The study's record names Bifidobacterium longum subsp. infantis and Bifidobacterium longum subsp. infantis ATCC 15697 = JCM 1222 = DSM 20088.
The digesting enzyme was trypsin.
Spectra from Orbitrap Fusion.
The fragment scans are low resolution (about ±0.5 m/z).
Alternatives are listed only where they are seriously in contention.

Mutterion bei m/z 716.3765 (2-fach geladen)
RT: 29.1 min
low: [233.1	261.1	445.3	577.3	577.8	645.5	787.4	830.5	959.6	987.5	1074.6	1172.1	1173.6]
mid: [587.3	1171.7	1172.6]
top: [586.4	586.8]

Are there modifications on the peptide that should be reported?
No.

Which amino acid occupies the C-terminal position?
It is lysine (K).

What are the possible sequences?
- FLPDENASINALK, firm, 99%

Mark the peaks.
586.4: y11++; 645.5: y6; 787.4: b7; 830.5: y8; 987.5: b9; 1074.6: y10; 1171.7: y11; 1172.6: b11; 1173.6: b11 iso1

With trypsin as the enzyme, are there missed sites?
No.

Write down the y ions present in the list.
y6, y8, y10 and y11.

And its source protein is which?
Extracellular solute-binding protein, family 5 (Blon_2012, B7GUD3, Bifidobacterium longum), residues 278 to 290.